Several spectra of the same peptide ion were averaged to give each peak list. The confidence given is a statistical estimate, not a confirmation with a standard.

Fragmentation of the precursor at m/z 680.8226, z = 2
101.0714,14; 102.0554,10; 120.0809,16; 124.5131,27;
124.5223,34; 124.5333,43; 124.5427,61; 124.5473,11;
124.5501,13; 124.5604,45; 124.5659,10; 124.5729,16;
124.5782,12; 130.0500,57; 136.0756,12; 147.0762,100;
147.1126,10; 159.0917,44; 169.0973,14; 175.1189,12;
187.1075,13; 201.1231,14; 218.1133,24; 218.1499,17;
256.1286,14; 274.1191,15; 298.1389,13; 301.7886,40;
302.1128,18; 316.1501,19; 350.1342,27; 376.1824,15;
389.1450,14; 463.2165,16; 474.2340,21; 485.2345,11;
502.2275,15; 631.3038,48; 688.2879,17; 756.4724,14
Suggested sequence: LSDWLDPASTGAQ
Assignment confidence: confident
Chemical formula: C59H89N15O22
Share of listed intensity explained: 46%
Residues whose order the peaks leave open: L1-S2, L5-D6, P7-A8, T10-G11
Assigned peaks: y1 147.0762 | y2 218.1133 | y4 376.1824 | y5 463.2165 | y7 631.3038 | b2 201.1231 | b3 316.1501 | b4 502.2275 | y1-NH3 130.0500 | b3-H2O 298.1389 | a4 474.2340 | internal PAS 256.1286 | internal SDW 389.1450 | internal PASTGA 485.2345 | immonium Q 101.0714 | immonium W 159.0917

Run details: Species sampled: Escherichia coli. Peptides were fragmented with HCD.